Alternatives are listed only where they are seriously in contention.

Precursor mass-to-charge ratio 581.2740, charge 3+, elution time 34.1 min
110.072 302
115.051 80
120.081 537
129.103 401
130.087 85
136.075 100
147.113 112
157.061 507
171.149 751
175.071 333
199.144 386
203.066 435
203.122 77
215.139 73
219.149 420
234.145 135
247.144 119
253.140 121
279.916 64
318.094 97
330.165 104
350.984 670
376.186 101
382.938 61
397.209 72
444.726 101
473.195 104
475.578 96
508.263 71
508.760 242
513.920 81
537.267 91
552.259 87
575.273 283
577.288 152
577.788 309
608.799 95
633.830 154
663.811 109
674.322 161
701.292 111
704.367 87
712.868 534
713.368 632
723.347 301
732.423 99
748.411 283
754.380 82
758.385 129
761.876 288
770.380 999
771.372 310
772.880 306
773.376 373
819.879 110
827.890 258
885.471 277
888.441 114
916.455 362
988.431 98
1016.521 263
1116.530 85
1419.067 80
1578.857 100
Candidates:
#1 SDDGTLHMHFSRNPK (0.99)
Theoretical neutral mass: 1740.8002 Da | Error: -0.0 ppm | Order not shown by the fragments: G4-T5, F10-P14
Matched peaks:
770.380  y13 2+
713.368  y12 2+ isotope
120.081  immonium F
712.868  y12 2+
203.066  b2
129.103  y1-H2O
175.071  a2
110.072  immonium H
748.411  y6
575.273  precursor-H2O 3+
885.471  y7
1016.521  y8
827.890  y14 2+
508.760  y8 2+
633.830  y10 2+
577.288  y9 2+
147.113  y1
318.094  b3
475.578  y12 3+
130.087  y1-NH3
513.920  y13 3+

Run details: Sample source (organism): Homo sapiens. For these spectra the fragmentation method was HCD.